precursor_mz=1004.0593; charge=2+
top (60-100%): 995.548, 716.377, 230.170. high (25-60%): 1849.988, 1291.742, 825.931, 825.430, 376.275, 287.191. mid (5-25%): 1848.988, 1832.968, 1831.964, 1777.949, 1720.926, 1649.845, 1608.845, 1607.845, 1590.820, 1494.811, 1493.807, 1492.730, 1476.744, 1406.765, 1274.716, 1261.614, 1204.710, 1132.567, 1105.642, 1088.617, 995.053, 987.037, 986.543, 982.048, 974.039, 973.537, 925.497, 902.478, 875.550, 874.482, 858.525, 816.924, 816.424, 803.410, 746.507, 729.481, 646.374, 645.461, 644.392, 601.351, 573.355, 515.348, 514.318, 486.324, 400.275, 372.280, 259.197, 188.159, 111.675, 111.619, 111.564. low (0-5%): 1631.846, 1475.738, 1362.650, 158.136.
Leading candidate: (+229.16)-GLNSDSVTEETLRK(+229.16) (high, 99%)
Modifications: a TMT 6/10/11-plex tag on the N-terminus and a TMT 6/10/11-plex tag on K14 | Molecular formula: C79[13C]8H149N21[15N]2O30 | Calculated monoisotopic mass: 2006.1050 Da | Intensity explained: 68% | Bond coverage: 12 of 13 | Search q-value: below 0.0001 | From protein: Carbamoyl-phosphate synthase [ammonia], mitochondrial (Cps1, Q8C196) | Species: Mus musculus | Order not shown by the fragments: T8-E9
Matched peaks:
- whole tag, 230.170
- a1, 259.197
- b1, 287.191
- a2, 372.280
- y1, 376.275
- b2, 400.275
- a3, 486.324
- b3, 514.318
- y2-NH3, 515.348
- a4, 573.355
- b4, 601.351
- y3, 645.461
- y9++, 646.374
- b5, 716.377
- y4-NH3, 729.481
- y4, 746.507
- b6, 803.410
- b13++, 816.424
- y5-NH3, 858.525
- a7, 874.482
- y5, 875.550
- b7, 902.478
- prec-H2O++, 995.053
- prec-NH3++, 995.548
- y7-NH3, 1088.617
- y7, 1105.642
- b9, 1132.567
- y8, 1204.710
- b10, 1261.614
- y9-NH3, 1274.716
- y9, 1291.742
- b11, 1362.650
- y10, 1406.765
- b12, 1475.738
- b12 M+1, 1476.744
- y11, 1493.807
- y11 M+1, 1494.811
- y12-NH3, 1590.820
- y12, 1607.845
- y12 M+1, 1608.845
- b13, 1631.846
- y13, 1720.926

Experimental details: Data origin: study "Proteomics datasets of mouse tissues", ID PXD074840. The biological material was derived from Mus musculus. Recorded for this sample: strain: C57BL/6N; sex: male and female mixed in TMT set. Enzymatic digestion was performed using trypsin. Fragmentation by HCD; spectra measured on Orbitrap Exploris 240.